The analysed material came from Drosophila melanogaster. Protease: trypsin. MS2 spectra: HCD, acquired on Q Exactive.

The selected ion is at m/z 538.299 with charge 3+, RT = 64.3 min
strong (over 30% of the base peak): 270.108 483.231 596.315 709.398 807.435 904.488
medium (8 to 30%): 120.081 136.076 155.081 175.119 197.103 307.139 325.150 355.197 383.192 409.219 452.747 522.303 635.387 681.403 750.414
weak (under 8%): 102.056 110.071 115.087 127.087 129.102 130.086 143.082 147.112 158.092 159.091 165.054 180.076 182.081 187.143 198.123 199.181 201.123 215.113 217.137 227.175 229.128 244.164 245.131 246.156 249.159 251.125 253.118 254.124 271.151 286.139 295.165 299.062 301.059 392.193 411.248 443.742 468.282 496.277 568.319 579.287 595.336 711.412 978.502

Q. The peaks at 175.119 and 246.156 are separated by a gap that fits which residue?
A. Gap: 71.037 | Match: alanine (A) | Residue mass: 71.037

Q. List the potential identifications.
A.
#1 NRPDLIPGDLIYAR	0.99

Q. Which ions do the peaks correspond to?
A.
- 175.119: y1
- 246.156: y2
- 409.219: y3
- 522.303: y4
- 635.387: y5
- 750.414: y6
- 807.435: y7
- 904.488: y8
- 452.747: y8 2+
- 271.151: b2
- 483.231: b4
- 596.315: b5
- 709.398: b6
- 978.502: b9
- 158.092: y1-NH3
- 229.128: y2-NH3
- 392.193: y3-NH3
- 443.742: y8-H2O 2+
- 254.124: b2-NH3
- 579.287: b5-NH3
- 568.319: a5
- 681.403: a6
- 127.087: int PG-CO
- 155.081: int PG
- 199.181: int LI-CO
- 227.175: int LI
- 270.108: int PGD
- 286.139: int GDL
- 383.192: int IPGD
- 496.277: int PGDLI
- 136.076: Y immonium